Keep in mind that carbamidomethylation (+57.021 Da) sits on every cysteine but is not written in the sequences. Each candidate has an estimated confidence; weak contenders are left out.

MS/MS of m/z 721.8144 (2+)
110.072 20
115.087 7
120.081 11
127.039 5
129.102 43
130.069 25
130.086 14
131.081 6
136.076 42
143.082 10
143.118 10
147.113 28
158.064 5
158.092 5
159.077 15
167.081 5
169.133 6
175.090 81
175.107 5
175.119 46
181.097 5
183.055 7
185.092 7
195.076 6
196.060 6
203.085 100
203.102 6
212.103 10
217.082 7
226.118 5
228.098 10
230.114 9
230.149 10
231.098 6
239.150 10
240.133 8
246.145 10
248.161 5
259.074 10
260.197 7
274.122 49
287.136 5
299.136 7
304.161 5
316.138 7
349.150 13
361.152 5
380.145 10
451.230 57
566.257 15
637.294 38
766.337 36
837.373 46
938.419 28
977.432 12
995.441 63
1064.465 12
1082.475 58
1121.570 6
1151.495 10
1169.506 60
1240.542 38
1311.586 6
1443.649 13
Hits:
1) MAASSGTAEADFER (confident, 99%)
Formula: C58H91N17O24S
Calculated mass: 1441.6144 Da
Cleavages seen: 13 of 13
Specificity: one end was not made by the enzyme
Order not shown by the fragments: none
Peak annotations: y1 (175.119), y2 (304.161), y3 (451.230), y4 (566.257), y5 (637.294), y6 (766.337), y7 (837.373), y8 (938.419), y9 (995.441), y10 (1082.475), y11 (1169.506), y12 (1240.542), y13 (1311.586), b2 (203.085), b3 (274.122), b4 (361.152), y1-NH3 (158.092), y2-NH3 (287.136), y9-H2O (977.432), y10-H2O (1064.465), y11-H2O (1151.495), a2 (175.090), internal AA-CO (115.087), internal AS-CO (131.081), internal AA (143.082), internal AS (159.077), internal AAS-H2O (212.103), internal AAS (230.114), imm F (120.081)

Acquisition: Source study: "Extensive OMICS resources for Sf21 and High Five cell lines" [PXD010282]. Species listed for the study: Spodoptera frugiperda and Trichoplusia ni. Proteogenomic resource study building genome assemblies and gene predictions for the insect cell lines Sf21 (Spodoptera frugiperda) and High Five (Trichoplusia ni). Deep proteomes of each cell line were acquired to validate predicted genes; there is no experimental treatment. Sample details: strain: Sf21; material: cells; extract: tryptic peptides, high pH reversed-phase prefractionated; method: MaxQuant Andromeda peak list, HCD FTMS. Protease for the digest: trypsin. Where isotope peaks gave a fragment's charge, it was converted to its singly charged m/z.